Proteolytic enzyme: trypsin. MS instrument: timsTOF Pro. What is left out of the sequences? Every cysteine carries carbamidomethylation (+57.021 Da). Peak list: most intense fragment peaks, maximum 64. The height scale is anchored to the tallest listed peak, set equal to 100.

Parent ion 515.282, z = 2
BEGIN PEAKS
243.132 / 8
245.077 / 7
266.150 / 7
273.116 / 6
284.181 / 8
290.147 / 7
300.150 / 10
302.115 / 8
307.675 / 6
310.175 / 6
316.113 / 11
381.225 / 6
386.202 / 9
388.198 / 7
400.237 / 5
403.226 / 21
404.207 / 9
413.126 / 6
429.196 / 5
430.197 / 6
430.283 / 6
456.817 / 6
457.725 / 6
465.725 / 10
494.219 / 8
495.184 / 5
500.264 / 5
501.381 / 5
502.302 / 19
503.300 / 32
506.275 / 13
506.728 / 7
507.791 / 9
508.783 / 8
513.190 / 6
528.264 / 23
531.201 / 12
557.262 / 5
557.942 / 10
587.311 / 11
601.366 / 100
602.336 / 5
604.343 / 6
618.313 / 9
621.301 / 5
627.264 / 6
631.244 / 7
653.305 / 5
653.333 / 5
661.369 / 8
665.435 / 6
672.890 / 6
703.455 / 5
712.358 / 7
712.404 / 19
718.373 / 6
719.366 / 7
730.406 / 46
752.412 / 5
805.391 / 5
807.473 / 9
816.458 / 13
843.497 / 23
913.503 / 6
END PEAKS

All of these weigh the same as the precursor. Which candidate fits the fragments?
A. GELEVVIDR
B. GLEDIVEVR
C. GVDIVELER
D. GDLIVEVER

The answer is A.

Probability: 0.99
Annotation: 243.132 (int EL), 273.116 (y2-NH3+), 290.147 (y2+), 300.150 (b3+), 386.202 (y3-NH3+), 403.226 (y3+), 429.196 (b4+), 502.302 (y4+), 506.275 (p-H2O++), 528.264 (b5+), 601.366 (y5+), 712.404 (y6-H2O+), 730.406 (y6+), 843.497 (y7+)